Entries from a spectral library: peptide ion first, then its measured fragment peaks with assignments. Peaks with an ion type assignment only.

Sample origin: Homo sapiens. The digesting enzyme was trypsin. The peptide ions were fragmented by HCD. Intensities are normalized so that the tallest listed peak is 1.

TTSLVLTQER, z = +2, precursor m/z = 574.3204
173.128/0.24 (int(SL-CO))
175.105/0.20 (a2)
175.121/0.21 (y1)
185.092/0.20 (b2-H2O)
201.123/0.18 (int(SL))
203.102/0.24 (b2)
272.123/0.27 (b3-H2O)
385.207/0.15 (b4-H2O)
432.221/0.09 (y3)
533.268/0.41 (y4)
646.352/0.95 (y5)
745.419/0.85 (y6)
858.506/0.21 (y7)
945.536/1.00 (y8)
P(correct): 0.99

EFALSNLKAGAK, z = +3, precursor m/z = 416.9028
120.081/0.40 (F immonium)
129.102/0.15 (y1-H2O)
130.086/0.07 (y1-NH3)
147.113/0.12 (y1)
157.133/0.33 (int(AL-CO))
185.128/0.14 (int(AL))
191.117/0.02 (int(FA-CO))
200.139/0.02 (y2-H2O)
201.123/0.05 (y2-NH3)
202.082/0.15 (int(SN))
219.112/0.02 (int(FA))
228.133/0.04 (int(NL))
249.123/0.22 (a2)
259.107/0.11 (b2-H2O)
275.171/0.03 (y3)
277.117/0.02 (b2)
315.165/0.06 (int(LSN))
330.144/0.05 (b3-H2O)
346.208/0.18 (y4)
351.217/0.15 (y7²⁺)
370.244/0.05 (int(LKAG))
385.728/0.05 (y8-H2O²⁺)
386.219/0.07 (y8-NH3²⁺)
394.734/1.00 (y8²⁺)
442.270/0.04 (y9-H2O²⁺)
451.276/0.50 (y9²⁺)
474.303/0.19 (y5)
477.788/0.07 (y10-H2O²⁺)
486.795/0.41 (y10²⁺)
587.386/0.21 (y6)
684.401/0.05 (y7-NH3)
701.427/0.19 (y7)
770.446/0.02 (y8-H2O)
771.426/0.09 (y8-NH3)
788.460/0.46 (y8)
901.541/0.02 (y9)
P(correct): 0.99

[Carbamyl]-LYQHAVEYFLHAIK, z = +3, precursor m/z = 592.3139
101.071/0.04 (Q immonium)
102.055/0.09 (E immonium)
110.072/0.32 (H immonium)
120.081/0.40 (F immonium)
129.102/0.75 (a1)
130.086/0.11 (y1-NH3)
136.076/1.00 (Y immonium)
143.118/0.04 (int(AV-CO))
147.113/0.14 (y1)
157.097/0.21 (b1)
171.112/0.04 (int(AV))
209.104/0.18 (int(HA))
234.650/0.05 (y4²⁺)
260.197/0.04 (y2)
266.125/0.04 (int(QH))
292.130/0.08 (int(YQ))
322.187/0.11 (int(LHA))
331.233/0.15 (y3)
429.188/0.05 (int(YQH))
468.295/0.20 (y4)
581.376/0.23 (y5)
585.278/0.09 (b4)
656.317/0.16 (b5)
664.366/0.26 (y11²⁺)
719.387/0.05 (y12-H2O²⁺)
719.877/0.14 (y12-NH3²⁺)
722.856/0.08 (b11²⁺)
728.457/0.20 (y6)
755.379/0.10 (b6)
809.923/0.22 (y13²⁺)
810.424/0.31 (y13²⁺ iso1)
867.391/0.05 (b7-NH3)
884.424/0.22 (b7)
891.509/0.19 (y7)
1020.555/0.15 (y8)
1047.485/0.08 (b8)
1119.620/0.08 (y9)
P(correct): 0.99